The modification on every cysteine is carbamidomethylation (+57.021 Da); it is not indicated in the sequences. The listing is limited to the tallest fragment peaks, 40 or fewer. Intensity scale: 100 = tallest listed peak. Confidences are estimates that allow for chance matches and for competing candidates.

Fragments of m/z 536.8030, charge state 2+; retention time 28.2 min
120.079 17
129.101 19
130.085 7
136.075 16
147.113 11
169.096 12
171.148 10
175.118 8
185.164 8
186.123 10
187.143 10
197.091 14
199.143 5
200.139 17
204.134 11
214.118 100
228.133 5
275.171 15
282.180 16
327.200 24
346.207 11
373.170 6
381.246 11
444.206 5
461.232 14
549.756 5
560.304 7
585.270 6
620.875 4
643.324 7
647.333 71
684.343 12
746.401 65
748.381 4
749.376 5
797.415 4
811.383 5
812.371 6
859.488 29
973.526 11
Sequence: VNIVSVDAAGK
P(correct): 99%
Close rivals: -
Chemical formula: C46H81N13O16
Monoisotopic mass: 1071.5924 Da
Intensity explained: 72%
Bonds covered: 10 of 10
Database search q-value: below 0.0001
Source protein: Dauer Up-Regulated (dur-1, H9G2U2)
Protein positions: 299-309
Observed mass: 1071.591 Da
Residues whose order the peaks leave open: none
Annotated peaks:
214.118 b2+
647.333 y7+
746.401 y8+
859.488 y9+
327.200 b3+
129.101 y1-H2O+
200.139 internal NI-CO
275.171 y3+
197.091 b2-NH3+
461.232 y5+
973.526 y10+
346.207 y4+
147.113 y1+
204.134 y2+
186.123 a2+
560.304 y6+
130.085 y1-NH3+
373.170 internal SVDA
444.206 y5-NH3+
228.133 internal NI

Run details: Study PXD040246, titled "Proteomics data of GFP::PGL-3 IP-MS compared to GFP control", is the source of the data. Organism of origin: Caenorhabditis elegans. Recorded for this sample: material: embryos; treatment: heat stress (26 °C); extract: GFP-Trap immunoprecipitation. Peptides were produced with trypsin as the protease. MS/MS on Orbitrap Exploris 480, fragmentation by HCD.